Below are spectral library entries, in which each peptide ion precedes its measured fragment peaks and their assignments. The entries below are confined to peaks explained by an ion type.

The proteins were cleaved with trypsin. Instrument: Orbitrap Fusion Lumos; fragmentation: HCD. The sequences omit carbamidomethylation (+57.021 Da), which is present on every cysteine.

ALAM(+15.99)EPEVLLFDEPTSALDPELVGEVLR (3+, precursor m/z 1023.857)
175.117 2 y1
199.106 4 internal-PT
219.078 3 internal-AM(+15.99)
227.101 5 internal-EP
245.075 3 internal-DE
256.164 3 b3
263.101 4 internal-FD
300.152 3 internal-ALD
326.169 5 internal-PEV
340.185 3 internal-PEL
342.128 3 internal-DEP
348.120 3 internal-AM(+15.99)E
357.175 4 internal-PTSA
376.185 2 internal-LFD
387.270 2 y3
392.143 4 internal-FDE
439.253 4 internal-PEVL
468.240 2 b5-64
489.266 3 internal-LLFD
506.292 7 y9^2
532.240 9 b5
552.334 3 internal-PEVLL
573.332 17 y5
585.284 13 internal-PTSALD
672.400 9 y6
699.403 3 internal-PEVLLF
758.333 3 b7
785.483 11 y7
798.430 5 y15^2
857.402 18 b8
914.526 5 y8
970.484 20 b9
1011.576 100 y9
1083.569 11 b10
1126.602 31 y10
1230.643 4 b11
1239.687 25 y11
1310.722 9 y12
1345.663 3 b12
1397.754 10 y13
1474.704 6 b13
1577.847 2 y15-18
1578.844 2 y15-18 isotope
1595.854 15 y15
Assignment confidence: confident

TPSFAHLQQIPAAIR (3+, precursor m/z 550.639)
171.112 7 a2
175.118 6 y1
183.148 3 internal-IP-28
199.106 6 b2
211.143 2 internal-IP
240.133 3 internal-PAA
251.149 2 internal-HL
264.167 14 y5^2
321.154 2 b6^2
322.186 2 internal-AHL
359.238 2 y3
430.275 7 y4
432.719 2 b8-18^2
441.725 6 b8^2
443.201 4 internal-SFAH
496.749 4 b9-18^2
505.753 8 b9^2
510.301 5 y5-17
516.957 4 y14^3
527.327 100 y5
540.254 4 internal-PSFAH
565.327 2 y10-17^2
573.838 6 y10^2
609.357 3 y11^2
640.410 11 y6
641.302 3 b6
653.336 3 internal-PSFAHL
682.889 3 y12^2
717.894 4 y13-17^2
726.405 16 y13^2
754.383 4 b7
768.468 13 y7
774.931 7 y14^2
879.502 3 y8-17
882.442 7 b8
896.525 13 y8
1009.609 10 y9
1010.497 8 b9
Assignment confidence: confident

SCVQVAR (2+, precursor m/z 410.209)
133.042 2 imm(C(cam))
158.092 5 y1-17
171.112 1 internal-VA
175.118 21 y1
200.138 3 internal-VQ-28
220.074 10 a2
228.133 18 internal-VQ
229.128 10 y2-17
232.110 13 internal-CV-28
246.155 14 y2
248.069 34 b2
260.105 3 internal-CV
299.170 2 internal-QVA
327.201 4 internal-VQV
328.196 6 y3-17
345.223 22 y3
347.136 3 b3
388.163 3 internal-CVQ
398.240 1 internal-VQVA
455.270 10 y4-18
456.254 19 y4-17
473.281 68 y4
555.323 3 y5-17
572.348 100 y5
715.355 1 y6-17
732.377 5 y6
Assignment confidence: confident